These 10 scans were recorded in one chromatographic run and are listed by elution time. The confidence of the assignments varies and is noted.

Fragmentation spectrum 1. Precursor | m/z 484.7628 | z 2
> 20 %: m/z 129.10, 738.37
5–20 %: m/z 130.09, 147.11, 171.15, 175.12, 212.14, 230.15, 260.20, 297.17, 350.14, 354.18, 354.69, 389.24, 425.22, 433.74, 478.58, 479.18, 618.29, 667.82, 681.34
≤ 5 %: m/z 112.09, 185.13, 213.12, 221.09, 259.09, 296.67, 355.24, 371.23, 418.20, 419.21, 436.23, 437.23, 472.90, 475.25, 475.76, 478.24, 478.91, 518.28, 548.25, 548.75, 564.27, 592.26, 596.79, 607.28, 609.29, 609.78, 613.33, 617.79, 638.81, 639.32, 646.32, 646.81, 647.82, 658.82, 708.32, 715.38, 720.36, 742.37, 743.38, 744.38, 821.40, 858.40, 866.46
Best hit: TKGYEELK picked at isotope +1 [99%]
Matched peaks: 129.10 y1-H2O, 130.09 y1-NH3, 147.11 y1, 212.14 b2-H2O, 213.12 b2-NH3, 221.09 int GY, 230.15 b2, 259.09 int EE, 260.20 y2, 350.14 int GYE, 371.23 y3-H2O, 389.24 y3, 425.22 y7-NH3^2+, 433.74 y7^2+, 475.25 parent-H2O^2+, 475.76 parent-H2O^2+ isotope, 479.18 int GYEE, 518.28 y4, 681.34 y5, 708.32 b6, 720.36 y6-H2O, 738.37 y6, 821.40 b7, 866.46 y7

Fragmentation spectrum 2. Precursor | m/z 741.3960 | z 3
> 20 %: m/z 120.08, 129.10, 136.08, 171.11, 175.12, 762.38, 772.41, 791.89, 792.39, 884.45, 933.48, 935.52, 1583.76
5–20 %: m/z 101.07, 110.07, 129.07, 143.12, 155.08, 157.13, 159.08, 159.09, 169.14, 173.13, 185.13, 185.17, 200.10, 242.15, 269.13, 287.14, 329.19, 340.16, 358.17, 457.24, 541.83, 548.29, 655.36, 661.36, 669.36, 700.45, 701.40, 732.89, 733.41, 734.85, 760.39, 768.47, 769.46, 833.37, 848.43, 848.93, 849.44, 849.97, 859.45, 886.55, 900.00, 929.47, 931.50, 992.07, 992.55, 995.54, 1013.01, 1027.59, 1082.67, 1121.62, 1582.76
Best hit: GAASAVAIPM[Oxidation]SQGQFKIEMIR picked at isotope +1 [80%]; alternatively GAASAVAIP[Oxidation]MSQGQFKIEMIR picked at isotope +1 [5%]
Matched peaks, taking the likeliest candidate: 101.07 a2, 120.08 immonium F, 129.07 b2, 175.12 y1, 200.10 b3, 269.13 b4-H2O, 287.14 b4, 340.16 b5-H2O, 358.17 b5, 457.24 b6, 548.29 y4, 1121.62 y9

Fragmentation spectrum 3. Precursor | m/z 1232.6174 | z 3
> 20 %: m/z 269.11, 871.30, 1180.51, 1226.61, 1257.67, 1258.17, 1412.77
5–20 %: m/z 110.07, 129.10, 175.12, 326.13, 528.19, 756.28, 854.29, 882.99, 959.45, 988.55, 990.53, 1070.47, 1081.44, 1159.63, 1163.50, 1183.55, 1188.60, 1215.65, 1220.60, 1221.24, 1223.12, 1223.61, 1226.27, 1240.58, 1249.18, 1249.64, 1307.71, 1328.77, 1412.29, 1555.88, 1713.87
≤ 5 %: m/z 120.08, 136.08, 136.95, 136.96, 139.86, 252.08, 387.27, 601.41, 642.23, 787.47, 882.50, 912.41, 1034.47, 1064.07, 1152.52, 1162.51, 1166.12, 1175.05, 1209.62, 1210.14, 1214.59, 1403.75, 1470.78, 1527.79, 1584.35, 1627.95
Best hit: MHGSDNNDPIVPSGFFTN[Deamidated]HAGGILGGISNGETIVLR picked at isotope +1 [90%]
Matched peaks: 110.07 immonium H, 120.08 immonium F, 175.12 y1, 269.11 b2, 326.13 b3, 387.27 y3, 528.19 b5, 601.41 y5, 642.23 b6, 756.28 b7, 787.47 y7, 854.29 b8-NH3, 871.30 b8, 882.50 y18^2+, 988.55 y9, 990.53 y20^2+, 1064.07 y21^2+, 1070.47 b20^2+, 1081.44 b10, 1152.52 a11, 1162.51 b11-H2O, 1163.50 b11-NH3, 1166.12 y23^2+, 1180.51 b11, 1188.60 y35^3+, 1209.62 y24^2+, 1215.65 y12, 1226.27 parent-H2O^3+, 1226.61 parent-NH3^3+, 1240.58 b24^2+, 1249.64 y25-NH3^2+, 1258.17 y25^2+, 1328.77 y13, 1403.75 y28-H2O^2+, 1412.77 y28^2+, 1555.88 y16, 1713.87 y34^2+

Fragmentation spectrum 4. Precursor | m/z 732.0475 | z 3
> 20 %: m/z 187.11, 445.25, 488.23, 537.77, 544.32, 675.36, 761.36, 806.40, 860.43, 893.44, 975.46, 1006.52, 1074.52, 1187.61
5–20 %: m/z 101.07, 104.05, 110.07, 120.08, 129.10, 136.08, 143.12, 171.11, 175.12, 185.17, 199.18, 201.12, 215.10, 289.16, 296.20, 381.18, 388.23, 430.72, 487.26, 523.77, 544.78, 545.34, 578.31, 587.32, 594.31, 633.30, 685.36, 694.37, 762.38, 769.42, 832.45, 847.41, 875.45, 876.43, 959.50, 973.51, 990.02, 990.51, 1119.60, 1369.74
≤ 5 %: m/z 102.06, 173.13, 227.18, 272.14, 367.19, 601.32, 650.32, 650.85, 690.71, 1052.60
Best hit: DVPPHETAQVIISMMVGVNR picked at isotope +1 [99%]
Matched peaks: 101.07 immonium Q, 102.06 immonium E, 104.05 immonium M, 110.07 immonium H, 173.13 int IS-CO, 175.12 y1, 187.11 a2, 199.18 int II-CO, 201.12 int IS, 215.10 b2, 227.18 int II, 272.14 y2-NH3, 289.16 y2, 388.23 y3, 445.25 y4, 488.23 b9^2+, 537.77 b10^2+, 544.32 y5, 594.31 b11^2+, 633.30 int PPHETA, 650.85 b12^2+, 675.36 y6, 685.36 b13-H2O^2+, 694.37 b13^2+, 806.40 y7, 893.44 y8, 975.46 b9, 990.02 y18^2+, 1006.52 y9, 1074.52 b10, 1119.60 y10, 1187.61 b11

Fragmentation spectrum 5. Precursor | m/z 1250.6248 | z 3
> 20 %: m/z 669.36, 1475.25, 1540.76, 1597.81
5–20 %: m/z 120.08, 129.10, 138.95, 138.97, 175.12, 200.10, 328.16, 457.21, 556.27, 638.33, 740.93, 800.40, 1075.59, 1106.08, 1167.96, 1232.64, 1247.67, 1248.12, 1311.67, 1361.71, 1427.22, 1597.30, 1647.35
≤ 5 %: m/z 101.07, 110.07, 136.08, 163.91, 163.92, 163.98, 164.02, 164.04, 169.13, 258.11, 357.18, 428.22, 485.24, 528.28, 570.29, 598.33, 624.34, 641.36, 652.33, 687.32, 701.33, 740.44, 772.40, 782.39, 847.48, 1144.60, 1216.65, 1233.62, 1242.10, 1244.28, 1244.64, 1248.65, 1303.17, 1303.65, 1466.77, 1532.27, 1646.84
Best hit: AGAQEVLMPMVQPADLWQETGRWEFYGKELLR picked at isotope +1 [90%]
Matched peaks: 101.07 a2, 120.08 immonium F, 136.08 immonium Y, 175.12 y1, 200.10 b3, 258.11 int QE, 328.16 b4, 357.18 int QEV, 428.22 int AQEV, 457.21 b5, 528.28 a6, 556.27 b6, 652.33 b7-NH3, 669.36 b7, 772.40 a8, 782.39 b8-H2O, 800.40 b8, 1106.08 y17^2+, 1244.28 parent-H2O^3+, 1303.17 y21-NH3^2+, 1311.67 y21^2+, 1475.25 y24^2+, 1540.76 y25^2+, 1597.30 y26^2+, 1597.81 y26^2+ isotope, 1646.84 y27^2+, 1647.35 y27^2+ isotope

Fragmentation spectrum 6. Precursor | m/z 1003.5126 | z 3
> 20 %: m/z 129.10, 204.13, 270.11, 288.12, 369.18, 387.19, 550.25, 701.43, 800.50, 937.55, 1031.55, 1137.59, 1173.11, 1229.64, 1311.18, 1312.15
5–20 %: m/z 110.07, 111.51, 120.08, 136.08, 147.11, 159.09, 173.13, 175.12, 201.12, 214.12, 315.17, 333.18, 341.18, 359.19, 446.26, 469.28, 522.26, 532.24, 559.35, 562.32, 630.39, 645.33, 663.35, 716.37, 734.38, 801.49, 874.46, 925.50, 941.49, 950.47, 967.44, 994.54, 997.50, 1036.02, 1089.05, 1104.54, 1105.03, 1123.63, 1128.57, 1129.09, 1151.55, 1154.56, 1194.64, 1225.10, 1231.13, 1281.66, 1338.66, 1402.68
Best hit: ADTVYLAPDPDREGEAIAWHVAALIEGK picked at isotope +1 [99%]
Matched peaks: 110.07 immonium H, 129.10 y1-H2O, 136.08 immonium Y, 147.11 y1, 159.09 immonium W, 173.13 int TV-CO, 201.12 int TV, 204.13 y2, 270.11 b3-H2O, 288.12 b3, 315.17 y3-H2O, 333.18 y3, 359.19 a4, 369.18 b4-H2O, 387.19 b4, 446.26 y4, 469.28 y9^2+, 522.26 a5, 532.24 b5-H2O, 550.25 b5, 559.35 y5, 562.32 y10^2+, 630.39 y6, 645.33 b6-H2O, 663.35 b6, 701.43 y7, 716.37 b7-H2O, 734.38 b7, 800.50 y8, 925.50 y17^2+, 937.55 y9, 997.50 parent-NH3^3+, 1031.55 y19^2+, 1089.05 y20^2+, 1104.54 b20^2+, 1123.63 y10, 1128.57 y21-H2O^2+, 1137.59 y21^2+, 1173.11 y22^2+, 1225.10 b23^2+, 1229.64 y23^2+, 1281.66 b24^2+, 1311.18 y24^2+

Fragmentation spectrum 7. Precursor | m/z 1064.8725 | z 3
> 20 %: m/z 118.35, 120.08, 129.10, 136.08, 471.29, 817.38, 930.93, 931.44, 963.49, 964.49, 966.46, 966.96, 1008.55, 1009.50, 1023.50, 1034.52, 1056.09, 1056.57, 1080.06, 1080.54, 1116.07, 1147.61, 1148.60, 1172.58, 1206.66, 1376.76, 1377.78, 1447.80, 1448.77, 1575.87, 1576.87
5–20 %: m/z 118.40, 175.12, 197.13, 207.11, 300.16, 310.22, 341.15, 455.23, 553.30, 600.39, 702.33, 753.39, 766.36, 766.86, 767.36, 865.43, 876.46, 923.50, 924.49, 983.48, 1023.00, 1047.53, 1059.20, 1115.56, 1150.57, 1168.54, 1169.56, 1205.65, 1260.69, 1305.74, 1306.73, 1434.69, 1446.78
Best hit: SFYDELARWPHETLDALIASSTADDVLR picked at isotope +1 [90%]
Matched peaks: 120.08 immonium F, 136.08 immonium Y, 175.12 y1, 207.11 a2, 300.16 y5-H2O^2+, 766.36 b12^2+, 766.86 b12^2+ isotope, 767.36 b12^2+ 2nd isotope, 876.46 y8, 930.93 b15^2+, 931.44 b15^2+ isotope, 963.49 y9, 964.49 y9 isotope, 966.46 b16^2+, 966.96 b16^2+ isotope, 1023.00 b17^2+, 1023.50 b17^2+ isotope, 1034.52 y10, 1147.61 y11, 1148.60 y11 isotope, 1168.54 b9, 1260.69 y12, 1446.78 y14, 1447.80 y14 isotope

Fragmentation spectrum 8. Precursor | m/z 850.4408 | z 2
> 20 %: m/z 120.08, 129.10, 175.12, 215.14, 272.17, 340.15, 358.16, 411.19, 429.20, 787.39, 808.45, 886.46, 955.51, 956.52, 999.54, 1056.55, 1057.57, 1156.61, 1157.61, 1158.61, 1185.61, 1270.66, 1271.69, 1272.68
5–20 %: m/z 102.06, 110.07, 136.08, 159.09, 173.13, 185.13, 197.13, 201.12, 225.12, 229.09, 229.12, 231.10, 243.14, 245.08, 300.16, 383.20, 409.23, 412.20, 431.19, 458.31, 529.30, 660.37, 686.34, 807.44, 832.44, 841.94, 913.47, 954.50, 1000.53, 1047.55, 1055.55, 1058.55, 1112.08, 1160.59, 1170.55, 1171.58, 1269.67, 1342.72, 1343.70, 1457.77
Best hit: ELDALTTFFSDALVR picked at isotope +2 [90%]
Matched peaks: 102.06 a1, 120.08 immonium F, 175.12 y1, 215.14 a2, 225.12 b2-H2O, 243.14 b2, 300.16 int LDA, 340.15 b3-H2O, 358.16 b3, 411.19 b4-H2O, 429.20 b4, 458.31 y4, 660.37 y6, 807.44 y7, 808.45 y7 isotope, 954.50 y8, 955.51 y8 isotope, 956.52 y8 2nd isotope, 1055.55 y9, 1056.55 y9 isotope, 1057.57 y9 2nd isotope, 1156.61 y10, 1157.61 y10 isotope, 1158.61 y10 2nd isotope, 1269.67 y11, 1270.66 y11 isotope

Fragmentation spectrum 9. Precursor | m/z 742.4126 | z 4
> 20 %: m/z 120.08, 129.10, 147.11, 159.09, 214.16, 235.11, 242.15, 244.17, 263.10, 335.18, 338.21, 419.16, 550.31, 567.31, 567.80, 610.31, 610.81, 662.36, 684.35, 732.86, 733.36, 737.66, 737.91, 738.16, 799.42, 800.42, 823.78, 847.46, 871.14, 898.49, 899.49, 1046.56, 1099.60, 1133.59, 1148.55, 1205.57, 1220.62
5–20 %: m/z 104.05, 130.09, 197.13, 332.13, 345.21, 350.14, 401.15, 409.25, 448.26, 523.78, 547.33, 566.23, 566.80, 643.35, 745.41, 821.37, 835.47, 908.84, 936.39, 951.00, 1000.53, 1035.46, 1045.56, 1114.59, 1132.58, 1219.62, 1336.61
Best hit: QLLAALQDIVKDMGLAWPEKATIDTPK picked at isotope +1 [99%]
Matched peaks: 104.05 immonium M, 129.10 y1-H2O, 130.09 y1-NH3, 147.11 y1, 159.09 immonium W, 214.16 a2, 242.15 b2, 244.17 y2, 338.21 b3-NH3, 345.21 y3, 409.25 b4-NH3, 550.31 y10^2+, 643.35 y11^2+, 737.66 parent-H2O^4+, 737.91 parent-NH3^4+, 738.16 parent-NH3^4+ isotope, 745.41 y7, 823.78 y22^3+, 835.47 b8-H2O, 847.46 y23^3+, 871.14 y24^3+, 908.84 y25^3+, 951.00 y17^2+, 1000.53 y18^2+, 1099.60 y10, 1114.59 y20^2+

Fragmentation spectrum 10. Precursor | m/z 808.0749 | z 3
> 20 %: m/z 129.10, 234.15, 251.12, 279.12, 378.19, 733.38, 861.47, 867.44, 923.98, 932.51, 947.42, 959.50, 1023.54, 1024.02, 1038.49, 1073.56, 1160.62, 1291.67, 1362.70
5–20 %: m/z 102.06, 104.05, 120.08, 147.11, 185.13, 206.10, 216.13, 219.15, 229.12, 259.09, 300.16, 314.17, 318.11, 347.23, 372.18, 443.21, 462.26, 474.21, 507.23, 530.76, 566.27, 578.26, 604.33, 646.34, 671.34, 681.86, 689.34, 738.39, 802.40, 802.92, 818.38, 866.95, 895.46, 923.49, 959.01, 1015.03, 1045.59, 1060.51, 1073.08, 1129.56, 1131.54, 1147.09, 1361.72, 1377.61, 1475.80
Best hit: unassigned

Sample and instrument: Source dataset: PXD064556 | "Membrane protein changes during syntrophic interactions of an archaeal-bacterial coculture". Species in the dataset: Nitratidesulfovibrio vulgaris str. Hildenborough and Methanococcus maripaludis S2. The sample: material: whole cells; medium: CCMA medium, anaerobic, 37 °C; time: stationary phase. The protease here was trypsin. Fragmentation by HCD; spectra measured on Orbitrap Exploris 480.